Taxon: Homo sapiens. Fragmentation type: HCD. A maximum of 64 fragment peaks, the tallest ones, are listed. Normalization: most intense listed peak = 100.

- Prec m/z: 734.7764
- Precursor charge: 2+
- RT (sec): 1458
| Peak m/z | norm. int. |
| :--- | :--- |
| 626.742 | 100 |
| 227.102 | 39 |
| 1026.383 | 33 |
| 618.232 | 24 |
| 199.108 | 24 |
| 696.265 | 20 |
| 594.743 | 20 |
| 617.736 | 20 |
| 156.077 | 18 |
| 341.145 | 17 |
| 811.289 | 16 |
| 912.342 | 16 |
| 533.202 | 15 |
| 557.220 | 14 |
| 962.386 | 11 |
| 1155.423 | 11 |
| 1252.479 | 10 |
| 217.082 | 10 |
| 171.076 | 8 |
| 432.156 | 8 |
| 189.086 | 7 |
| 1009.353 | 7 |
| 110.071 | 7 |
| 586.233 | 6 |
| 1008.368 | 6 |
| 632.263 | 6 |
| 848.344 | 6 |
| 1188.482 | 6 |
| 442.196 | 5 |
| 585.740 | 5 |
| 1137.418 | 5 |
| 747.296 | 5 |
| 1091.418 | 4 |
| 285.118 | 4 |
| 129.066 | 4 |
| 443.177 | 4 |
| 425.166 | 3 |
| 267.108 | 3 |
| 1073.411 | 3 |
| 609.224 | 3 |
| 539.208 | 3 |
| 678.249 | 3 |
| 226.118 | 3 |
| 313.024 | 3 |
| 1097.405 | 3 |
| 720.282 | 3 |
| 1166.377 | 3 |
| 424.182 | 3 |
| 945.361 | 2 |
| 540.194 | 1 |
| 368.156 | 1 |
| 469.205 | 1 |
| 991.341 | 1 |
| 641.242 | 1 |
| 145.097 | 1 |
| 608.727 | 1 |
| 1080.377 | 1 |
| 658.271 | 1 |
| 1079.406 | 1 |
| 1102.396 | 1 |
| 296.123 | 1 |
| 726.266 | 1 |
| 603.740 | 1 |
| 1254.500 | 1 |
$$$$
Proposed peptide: TDPENTDYTM[Oxidation]EH, probability 0.99
Formula: C59H85N15O27S | Monoisotopic mass: 1467.5460 Da | Precursor mass error: -5.3 ppm | Intensity explained: 90% | Cleavages seen: 10 of 11 | Protein match: Splicing factor YJU2 (YJU2, Q9BW85) | Taxon: Homo sapiens
Ion assignments: 156.077 y1, 285.118 y2, 432.156 y3, 533.202 y4, 696.265 y5, 811.289 y6, 912.342 y7, 1026.383 y8, 1155.423 y9, 1252.479 y10, 626.742 y10 2+, 217.082 b2, 443.177 b4, 557.220 b5, 658.271 b6, 267.108 y2-H2O, 368.156 y3-CH4SO, 469.205 y4-CH4SO, 632.263 y5-CH4SO, 678.249 y5-H2O, 747.296 y6-CH4SO, 848.344 y7-CH4SO, 962.386 y8-CH4SO, 1008.368 y8-H2O, 1009.353 y8-NH3, 1137.418 y9-H2O, 1188.482 y10-CH4SO, 594.743 y10-CH4SO 2+, 617.736 y10-H2O 2+, 618.232 y10-NH3 2+, 296.123 b3-H2O, 425.166 b4-H2O, 539.208 b5-H2O, 540.194 b5-NH3, 641.242 b6-NH3, 189.086 a2, 726.266 precursor-NH3 2+, 199.108 internal PE-CO, 227.102 internal PE, 341.145 internal PEN, 442.196 internal PENT, 720.282 internal PENTDY, 110.071 immonium H